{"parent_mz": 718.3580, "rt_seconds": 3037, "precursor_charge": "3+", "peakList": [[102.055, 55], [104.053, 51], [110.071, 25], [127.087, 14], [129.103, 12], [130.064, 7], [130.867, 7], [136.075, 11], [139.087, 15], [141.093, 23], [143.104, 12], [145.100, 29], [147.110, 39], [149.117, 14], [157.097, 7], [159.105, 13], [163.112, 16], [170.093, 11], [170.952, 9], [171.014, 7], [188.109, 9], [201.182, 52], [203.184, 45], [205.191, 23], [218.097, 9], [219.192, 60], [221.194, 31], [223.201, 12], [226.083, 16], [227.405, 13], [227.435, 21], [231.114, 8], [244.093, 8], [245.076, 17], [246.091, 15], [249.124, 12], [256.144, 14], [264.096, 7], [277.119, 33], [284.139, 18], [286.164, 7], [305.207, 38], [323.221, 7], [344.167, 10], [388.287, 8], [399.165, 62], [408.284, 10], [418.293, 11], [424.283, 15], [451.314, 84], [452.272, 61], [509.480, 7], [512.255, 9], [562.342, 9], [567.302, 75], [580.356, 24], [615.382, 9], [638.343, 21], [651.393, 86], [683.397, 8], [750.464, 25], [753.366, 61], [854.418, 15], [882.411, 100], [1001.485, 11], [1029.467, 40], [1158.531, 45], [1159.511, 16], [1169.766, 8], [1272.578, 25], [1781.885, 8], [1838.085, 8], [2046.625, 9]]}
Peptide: (itraq8)-FN(deam)ADEFENMVAEK(itraq8)
Chance of being right: 99%
Modified residues: an iTRAQ 8-plex tag on the N-terminus, deamidation on N2 and an iTRAQ 8-plex tag on K13
Chemical formula: C81[13C]14H145N21[15N]2O31S
Calculated mass: 2152.0608 Da
Bonds covered: 12 of 12
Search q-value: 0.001
Residues whose order the peaks leave open: none
Explained peaks:
  451.31 y1
  580.36 y2
  651.39 y3
  750.46 y4
  452.27 b1
  567.30 b2
  638.34 b3
  753.37 b4
  882.41 b5
  1029.47 b6
  1158.53 b7
  1272.58 b8
  562.34 y2-H2O
  424.28 a1
  854.42 a5
  1001.49 a6
  102.06 imm. E
  104.05 imm. M

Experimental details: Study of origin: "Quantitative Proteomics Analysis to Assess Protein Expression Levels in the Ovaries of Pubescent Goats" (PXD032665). Sample origin: Capra hircus. Experimental condition: strain: Anhui white goat; material: ovary; itraq mix: prepubertal and pubertal ovaries. Peptides were generated by digestion with trypsin. The measurements were made on Q Exactive HF.